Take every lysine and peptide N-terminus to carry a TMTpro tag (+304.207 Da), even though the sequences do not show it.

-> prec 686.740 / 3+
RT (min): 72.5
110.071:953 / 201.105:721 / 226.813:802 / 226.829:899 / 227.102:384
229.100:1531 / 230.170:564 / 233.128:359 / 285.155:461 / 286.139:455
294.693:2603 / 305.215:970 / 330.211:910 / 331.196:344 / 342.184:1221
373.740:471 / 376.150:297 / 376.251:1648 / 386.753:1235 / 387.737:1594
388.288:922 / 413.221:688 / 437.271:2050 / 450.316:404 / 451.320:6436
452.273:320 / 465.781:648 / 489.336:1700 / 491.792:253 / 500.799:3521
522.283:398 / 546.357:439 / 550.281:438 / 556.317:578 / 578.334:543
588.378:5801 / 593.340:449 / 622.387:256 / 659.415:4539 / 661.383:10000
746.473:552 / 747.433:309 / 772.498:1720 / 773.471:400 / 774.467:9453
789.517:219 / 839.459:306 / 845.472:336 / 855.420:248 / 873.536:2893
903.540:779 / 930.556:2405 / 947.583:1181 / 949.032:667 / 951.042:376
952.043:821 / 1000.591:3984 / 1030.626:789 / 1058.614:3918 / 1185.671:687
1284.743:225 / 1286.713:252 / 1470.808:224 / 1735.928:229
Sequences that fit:
* AIGDIVGQPMLAHK (prob. 0.99)
Modifications: only the fixed ones
Explained intensity: 82%
Bonds covered: 13 of 13
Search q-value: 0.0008
Measured neutral mass: 2057.198 Da
Order not fixed by the main ion series: none
Fragment ions: b4 661.383 | b5 774.467 | y1 451.320 | y2 588.378 | y3 659.415 | y6 1000.591 | b8 1058.614 | y6++ 500.799 | b6 873.536 | y2++ 294.693 | b7 930.556 | y4 772.498 | b2 489.336 | b1 376.251 | internal PM 229.100 | y4++ 386.753 | internal PML 342.184 | whole tag 305.215 | immonium H 110.071 | y3++ 330.211 | a8 1030.626 | y5 903.540 | internal PM-CO 201.105 | internal PMLA 413.221 | y8 1185.671 | y7-NH3++ 556.317 | a5 746.473 | internal VGQ 285.155 | internal IGD 286.139 | y8++ 593.340 | b3 546.357 | internal PMLAH 550.281 | y5++ 452.273 | b10 1286.713 | y9 1284.743

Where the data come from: The proteins were cleaved with trypsin. For these measurements the instrument was Orbitrap Fusion Lumos.